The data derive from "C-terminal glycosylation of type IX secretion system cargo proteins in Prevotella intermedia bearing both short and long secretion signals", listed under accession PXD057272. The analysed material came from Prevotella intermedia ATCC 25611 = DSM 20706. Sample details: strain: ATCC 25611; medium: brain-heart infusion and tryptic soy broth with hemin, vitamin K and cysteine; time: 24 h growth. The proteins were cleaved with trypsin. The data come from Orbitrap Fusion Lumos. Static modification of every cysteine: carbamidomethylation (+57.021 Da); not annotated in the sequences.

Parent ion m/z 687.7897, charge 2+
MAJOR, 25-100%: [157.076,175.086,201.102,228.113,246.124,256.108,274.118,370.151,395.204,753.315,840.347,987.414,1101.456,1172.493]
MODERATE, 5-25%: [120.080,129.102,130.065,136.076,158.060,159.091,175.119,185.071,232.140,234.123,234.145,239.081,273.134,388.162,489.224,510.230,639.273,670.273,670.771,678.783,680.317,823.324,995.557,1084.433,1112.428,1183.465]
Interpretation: W[+15.9949]ANFSNEDYGR (prob. 90%)
Modified residues: oxidation on W1 | Error: +0.9 ppm | Explained intensity: 72% | Bonds covered: 10 of 10 | Measured neutral mass: 1373.565 Da | Residues the ladder does not order: none
Explained peaks: y9 1101.456, y3 395.204, y7 840.347, a2 246.124, a1 175.086, b2-H2O 256.108, b2 274.118, y8 987.414, y10 1172.493, y6 753.315, b3-H2O 370.151, y4 510.230, y9-NH3 1084.433, y1 175.119, parent-H2O^2+ 678.783, b3 388.162, y5 639.273, immonium W 159.091, y2 232.140, immonium F 120.080, immonium Y 136.076, y7-NH3 823.324